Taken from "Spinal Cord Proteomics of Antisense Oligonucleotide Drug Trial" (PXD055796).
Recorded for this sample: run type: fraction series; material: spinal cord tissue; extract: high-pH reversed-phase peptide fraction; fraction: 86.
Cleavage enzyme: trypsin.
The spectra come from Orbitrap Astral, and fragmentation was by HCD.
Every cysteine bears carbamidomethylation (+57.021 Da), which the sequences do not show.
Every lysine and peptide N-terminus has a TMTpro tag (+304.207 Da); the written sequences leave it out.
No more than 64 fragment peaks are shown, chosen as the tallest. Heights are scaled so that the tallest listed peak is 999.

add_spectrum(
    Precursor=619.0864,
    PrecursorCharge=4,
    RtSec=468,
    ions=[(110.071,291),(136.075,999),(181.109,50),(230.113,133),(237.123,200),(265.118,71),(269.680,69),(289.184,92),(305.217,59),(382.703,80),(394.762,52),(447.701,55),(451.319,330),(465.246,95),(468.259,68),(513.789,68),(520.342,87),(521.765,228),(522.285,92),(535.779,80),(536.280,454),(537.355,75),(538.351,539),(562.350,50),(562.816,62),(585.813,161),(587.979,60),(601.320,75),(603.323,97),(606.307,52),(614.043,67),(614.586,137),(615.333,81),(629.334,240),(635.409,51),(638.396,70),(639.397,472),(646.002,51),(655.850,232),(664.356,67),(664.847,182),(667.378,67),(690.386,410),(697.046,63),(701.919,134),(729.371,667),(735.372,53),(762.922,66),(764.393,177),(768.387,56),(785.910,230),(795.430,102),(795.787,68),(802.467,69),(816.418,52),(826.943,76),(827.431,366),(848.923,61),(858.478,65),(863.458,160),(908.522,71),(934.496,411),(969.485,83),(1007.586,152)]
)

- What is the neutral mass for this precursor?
  It is 2472.316 Da, since (m/z − 1.00728) × 4 gives that value.

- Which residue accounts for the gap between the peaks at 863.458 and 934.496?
  Difference 71.038, in line with alanine (A) (residue mass 71.037).

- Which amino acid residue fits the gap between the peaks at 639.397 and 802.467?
  Gap 163.070: tyrosine (Y), residue mass 163.063.

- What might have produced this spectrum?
  CIGEVAHVSAEITYTSK
Reliability: 0.99
Next best: -

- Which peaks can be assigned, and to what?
  136.075 imm(Y), 729.371 b11^2, 538.351 y2, 639.397 y3, 536.280 b7^2, 934.496 b6, 827.431 b13-H2O^2, 451.319 y1, 110.071 imm(H), 629.334 b9^2, 655.850 b10-H2O^2, 785.910 b12^2, 237.123 int(TY-CO), 664.847 b10^2, 764.393 b4, 585.813 b8^2, 863.458 b5, 614.586 parent-H2O^4, 465.246 b1, 520.342 y2-H2O, 265.118 int(TY), 802.467 y4, 269.680 y2^2